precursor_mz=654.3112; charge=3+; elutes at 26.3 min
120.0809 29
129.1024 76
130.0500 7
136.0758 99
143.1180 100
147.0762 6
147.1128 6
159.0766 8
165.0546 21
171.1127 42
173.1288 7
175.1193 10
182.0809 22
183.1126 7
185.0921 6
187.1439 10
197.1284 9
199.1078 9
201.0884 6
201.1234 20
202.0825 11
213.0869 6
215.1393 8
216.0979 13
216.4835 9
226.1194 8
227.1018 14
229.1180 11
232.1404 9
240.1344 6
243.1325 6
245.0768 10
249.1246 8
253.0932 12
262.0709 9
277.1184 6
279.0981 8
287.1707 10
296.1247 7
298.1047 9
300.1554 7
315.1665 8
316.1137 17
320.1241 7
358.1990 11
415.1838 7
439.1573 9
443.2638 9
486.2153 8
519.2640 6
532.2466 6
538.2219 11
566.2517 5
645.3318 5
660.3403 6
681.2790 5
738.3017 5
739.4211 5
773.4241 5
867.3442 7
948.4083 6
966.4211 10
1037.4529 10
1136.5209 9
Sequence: AVEDAIHDGEVKTGGVSNY (highly likely)
PTMs: none | Elemental formula: C83H129N23O32 | Precursor mass error: -2.9 ppm | Protein: Aldo/keto reductase (AA0117_g5590, A0A177DEY8) | Protein positions: 136-154 | Observed mass: 1959.912 Da | Order not fixed by the main ion series: A1-V2, I6-E10, K12-S17
Fragment matches: 136.0758 -> imm(Y), 143.1180 -> a2, 171.1127 -> b2, 182.0809 -> y1, 216.0979 -> int TGG, 279.0981 -> y2-NH3, 287.1707 -> int KTG, 296.1247 -> y2, 298.1047 -> int EDA-H2O, 300.1554 -> b3, 315.1665 -> int TGGV, 316.1137 -> int EDA, 415.1838 -> b4, 439.1573 -> int HDGE, 486.2153 -> b5, 1037.4529 -> b10, 1136.5209 -> b11

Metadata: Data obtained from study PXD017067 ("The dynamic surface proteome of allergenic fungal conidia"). The study profiles surface-exposed and secreted proteins of allergenic fungal conidia by trypsin shaving, comparing the Aspergillus fumigatus surface proteome across growth temperatures and germination stages, and extends the comparison to Alternaria alternata, Penicillium rubens and Cladosporium herbarum. Sample conditions: organism: Alternaria alternata; material: resting conidia. The digestion used trypsin. MS instrument: Q Exactive.